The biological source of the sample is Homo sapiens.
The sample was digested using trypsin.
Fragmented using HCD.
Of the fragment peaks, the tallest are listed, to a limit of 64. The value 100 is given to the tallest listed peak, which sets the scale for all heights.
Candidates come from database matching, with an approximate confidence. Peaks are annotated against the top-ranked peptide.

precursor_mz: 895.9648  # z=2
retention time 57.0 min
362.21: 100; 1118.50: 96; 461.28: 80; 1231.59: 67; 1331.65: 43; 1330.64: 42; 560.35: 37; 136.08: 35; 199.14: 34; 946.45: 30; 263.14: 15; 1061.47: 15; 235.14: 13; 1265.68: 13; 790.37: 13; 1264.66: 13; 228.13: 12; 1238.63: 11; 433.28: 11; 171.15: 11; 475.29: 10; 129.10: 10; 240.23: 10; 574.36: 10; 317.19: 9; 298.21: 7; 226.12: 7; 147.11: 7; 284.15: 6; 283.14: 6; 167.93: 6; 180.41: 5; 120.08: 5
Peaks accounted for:
147.11,y1
790.37,y7
946.45,y9
1061.47,y10
1118.50,y11
1231.59,y12
199.14,b2
362.21,b3
461.28,b4
560.35,b5
129.10,y1-H2O
171.15,a2
433.28,a4
235.14,internal VY-CO
263.14,internal VY
475.29,internal YVVI
136.08,imm(Y)
Likeliest peptide: VVYVVIGDGVEEEQGAK, 99%
Elemental formula: C79H127N19O28 | Precursor error: +2.9 ppm | Explained intensity: 74% | Protein match: Protein phosphatase EYA1 (EYA1, Q99502) | Species: Homo sapiens | Observed mass: 1789.915 Da